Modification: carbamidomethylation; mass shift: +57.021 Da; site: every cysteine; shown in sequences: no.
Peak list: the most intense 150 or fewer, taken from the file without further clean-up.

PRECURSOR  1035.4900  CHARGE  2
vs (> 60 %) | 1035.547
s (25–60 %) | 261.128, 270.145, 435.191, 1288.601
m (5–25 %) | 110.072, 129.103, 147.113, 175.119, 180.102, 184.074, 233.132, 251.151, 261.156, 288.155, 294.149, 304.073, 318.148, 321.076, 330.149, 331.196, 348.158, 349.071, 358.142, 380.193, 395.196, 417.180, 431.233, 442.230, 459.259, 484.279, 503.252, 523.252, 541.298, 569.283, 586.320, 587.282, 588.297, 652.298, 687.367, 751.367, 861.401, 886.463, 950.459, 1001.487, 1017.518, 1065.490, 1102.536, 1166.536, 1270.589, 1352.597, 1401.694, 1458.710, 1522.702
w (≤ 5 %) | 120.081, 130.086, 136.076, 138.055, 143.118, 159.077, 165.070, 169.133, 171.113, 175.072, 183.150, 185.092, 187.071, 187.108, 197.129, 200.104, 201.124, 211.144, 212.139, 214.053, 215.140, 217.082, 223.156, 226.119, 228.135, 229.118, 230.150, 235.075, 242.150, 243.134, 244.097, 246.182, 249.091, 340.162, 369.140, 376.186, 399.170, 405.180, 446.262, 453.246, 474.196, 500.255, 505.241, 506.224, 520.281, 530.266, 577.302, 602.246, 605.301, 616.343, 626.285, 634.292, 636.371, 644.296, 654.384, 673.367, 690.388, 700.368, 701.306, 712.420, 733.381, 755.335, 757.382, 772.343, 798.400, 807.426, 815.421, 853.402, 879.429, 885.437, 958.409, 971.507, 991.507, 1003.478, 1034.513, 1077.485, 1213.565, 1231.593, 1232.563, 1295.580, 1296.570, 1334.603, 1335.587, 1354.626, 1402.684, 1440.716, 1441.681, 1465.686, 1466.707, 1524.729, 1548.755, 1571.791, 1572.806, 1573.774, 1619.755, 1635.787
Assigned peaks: 1288.601 y12-CH4SO, 435.191 b4, 270.145 b3-H2O, 288.155 b3, 1352.597 y12, 1458.710 y14-CH4SO, 652.298 y5, 588.297 y5-CH4SO, 395.196 y3, 1102.536 y10-CH4SO, 1522.702 y14, 318.148 int(M[Oxidation]LG), 417.180 b4-H2O, 886.463 y8-CH4SO, 129.103 y1-H2O, 1166.536 y10, 751.367 y6, 147.113 y1, 330.149 int(SIM[Oxidation]-H2O), 687.367 y6-CH4SO, 523.252 y4, 950.459 y8, 294.149 y2, 541.298 b6-CH4SO, 1001.487 y9-CH4SO, 348.158 int(SIM[Oxidation]), 331.196 y3-CH4SO, 587.282 b6-H2O, 484.279 b5-CH4SO, 459.259 y4-CH4SO, 431.233 int(IM[Oxidation]LG), 1065.490 y9, 1401.694 y13-CH4SO, 654.384 b7-CH4SO, 605.301 b6, 505.241 y4-H2O, 506.224 y4-NH3, 1635.787 y15, 634.292 y5-H2O, 130.086 y1-NH3, 815.421 y7-CH4SO, 1295.580 y11, 530.266 b5-H2O, 230.150 y2-CH4SO, 1571.791 y15-CH4SO, 1465.686 y13, 1572.806 y15-CH4SO M+1, 175.072 b2, 577.302 a6, 879.429 y7, 700.368 b7-H2O, 228.135 int(GLG)
Assignment: SSIM[Oxidation]LGLGETDAQVEQTM[Oxidation]K (confidence 99%)
Chemical formula: C84H144N22O34S2; Monoisotopic mass: 2068.9657 Da; Error: -0.1 ppm; Bond coverage: 17 of 18; Precursor neutral mass: 2068.965 Da

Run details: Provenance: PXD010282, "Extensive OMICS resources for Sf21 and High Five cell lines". The study covers Spodoptera frugiperda and Trichoplusia ni. Sample details: strain: Sf21; material: cells; extract: tryptic peptides, high pH reversed-phase prefractionated; method: MaxQuant Andromeda peak list, HCD FTMS. Digest: trypsin. Where isotope peaks gave a fragment's charge, it was converted to its singly charged m/z.